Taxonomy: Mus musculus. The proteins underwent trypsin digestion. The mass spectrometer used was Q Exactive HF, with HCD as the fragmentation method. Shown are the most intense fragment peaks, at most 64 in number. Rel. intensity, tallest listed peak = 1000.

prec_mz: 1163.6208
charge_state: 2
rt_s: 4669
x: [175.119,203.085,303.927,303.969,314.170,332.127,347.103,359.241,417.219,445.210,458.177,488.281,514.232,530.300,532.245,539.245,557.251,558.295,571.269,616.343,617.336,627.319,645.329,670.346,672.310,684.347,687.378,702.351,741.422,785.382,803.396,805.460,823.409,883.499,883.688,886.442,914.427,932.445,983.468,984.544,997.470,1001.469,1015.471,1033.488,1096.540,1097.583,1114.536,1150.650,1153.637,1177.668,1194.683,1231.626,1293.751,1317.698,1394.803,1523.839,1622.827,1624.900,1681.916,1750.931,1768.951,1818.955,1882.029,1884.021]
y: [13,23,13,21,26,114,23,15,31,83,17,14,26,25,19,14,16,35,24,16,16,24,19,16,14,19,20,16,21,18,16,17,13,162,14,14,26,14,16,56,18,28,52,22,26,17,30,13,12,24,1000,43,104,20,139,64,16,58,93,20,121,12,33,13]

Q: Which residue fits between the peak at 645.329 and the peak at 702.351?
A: The peaks are 57.022 apart, matching glycine (G) with residue mass 57.021.

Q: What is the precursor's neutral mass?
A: 2325.227 Da [(m/z − 1.00728) × 2].

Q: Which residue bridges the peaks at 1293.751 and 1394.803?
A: The distance between the peaks is 101.052, which fits the residue mass of threonine (T), 101.048.

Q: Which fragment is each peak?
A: y11+ (1194.683), y8+ (883.499), y13+ (1394.803), y17+ (1768.951), b3+ (332.127), y12+ (1293.751), y16+ (1681.916), b4+ (445.210), y14+ (1523.839), y15+ (1624.900), y9+ (984.544), b10-H2O+ (1015.471), b5+ (558.295), y18+ (1882.029), a4+ (417.219), b11-H2O+ (1114.536), b9-H2O+ (914.427), AEI internal (314.170), a5+ (530.300), b6-H2O+ (627.319), y11-NH3+ (1177.668), b2+ (203.085), b10+ (1033.488), y6+ (687.378), y17-H2O+ (1750.931), b7-H2O+ (684.347), b6+ (645.329), b8-H2O+ (785.382), b8+ (803.396), y6-NH3+ (670.346), b7+ (702.351), a6+ (617.336), y5+ (616.343), y3+ (359.241), y4+ (488.281), b9+ (932.445), y1+ (175.119)

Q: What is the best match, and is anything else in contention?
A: MAEILSGTETVPLTPVAQEALR
Estimated probability: 99%

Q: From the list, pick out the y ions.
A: y1, y3, y4, y5, y6, y8, y9, y11, y12, y13, y14, y15, y16, y17 and y18.

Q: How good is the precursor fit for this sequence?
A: Compared with the calculated m/z (1163.6198), the error amounts to +0.9 ppm.